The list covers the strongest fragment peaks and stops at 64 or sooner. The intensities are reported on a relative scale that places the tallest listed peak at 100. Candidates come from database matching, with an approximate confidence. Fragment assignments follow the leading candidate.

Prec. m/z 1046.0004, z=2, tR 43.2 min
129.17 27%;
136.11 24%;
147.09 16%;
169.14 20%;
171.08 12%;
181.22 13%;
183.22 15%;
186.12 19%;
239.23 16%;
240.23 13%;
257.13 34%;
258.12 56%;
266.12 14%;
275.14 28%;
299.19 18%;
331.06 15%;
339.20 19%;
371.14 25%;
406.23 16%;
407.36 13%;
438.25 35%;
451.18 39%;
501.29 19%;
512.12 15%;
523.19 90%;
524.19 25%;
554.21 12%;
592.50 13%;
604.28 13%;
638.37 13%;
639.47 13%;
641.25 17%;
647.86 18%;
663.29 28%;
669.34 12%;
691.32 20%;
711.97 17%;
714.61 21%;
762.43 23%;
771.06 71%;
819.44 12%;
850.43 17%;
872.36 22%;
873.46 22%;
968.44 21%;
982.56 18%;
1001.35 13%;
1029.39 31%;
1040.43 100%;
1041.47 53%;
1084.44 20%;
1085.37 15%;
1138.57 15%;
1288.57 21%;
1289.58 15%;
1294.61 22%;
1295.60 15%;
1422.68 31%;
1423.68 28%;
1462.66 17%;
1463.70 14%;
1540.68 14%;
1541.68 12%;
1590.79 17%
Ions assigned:
m/z 129.17: y1-H2O
m/z 136.11: Y immonium
m/z 147.09: y1
m/z 171.08: b2
m/z 257.13: y2-H2O
m/z 258.12: y2-NH3
m/z 275.14: y2
m/z 299.19: b3
m/z 438.25: y3
m/z 501.29: b5
m/z 641.25: a7
m/z 663.29: y10 2+
m/z 669.34: b7
m/z 711.97: y11 2+
m/z 771.06: b14 2+
m/z 819.44: y6
m/z 1084.44: y8
m/z 1085.37: y8 13C
m/z 1422.68: y11
m/z 1423.68: y11 13C
m/z 1540.68: b14
m/z 1541.68: b14 13C
m/z 1590.79: y13
Possible sequences: {"LGQSDPAPLQHQMDIYQK + a sodium ion in place of a proton (+21.982 Da) (site open)": "90%"}
Protein match: Transketolase (TKT, P29401) | Location: 187-204 | Protein's organism: Homo sapiens | Observed mass: 2089.986 Da

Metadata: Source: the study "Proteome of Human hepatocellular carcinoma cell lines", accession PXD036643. The sample was sourced from Homo sapiens. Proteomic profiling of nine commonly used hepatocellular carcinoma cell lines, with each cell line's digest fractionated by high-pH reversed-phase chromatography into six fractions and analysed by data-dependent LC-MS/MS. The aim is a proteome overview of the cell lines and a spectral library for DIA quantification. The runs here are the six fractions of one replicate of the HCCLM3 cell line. Recorded for this sample: run type: fraction series; strain: HCCLM3; material: cultured cells; health: hepatocellular carcinoma; medium: DMEM with 10% fetal bovine serum; extract: whole-cell lysate tryptic peptides, high-pH reversed-phase fractionated; fraction: 4. Digestion protease: trypsin. Fragmentation was carried out by HCD, with Q Exactive HF as the instrument. MS2 resolution: low (0.5 m/z tolerance).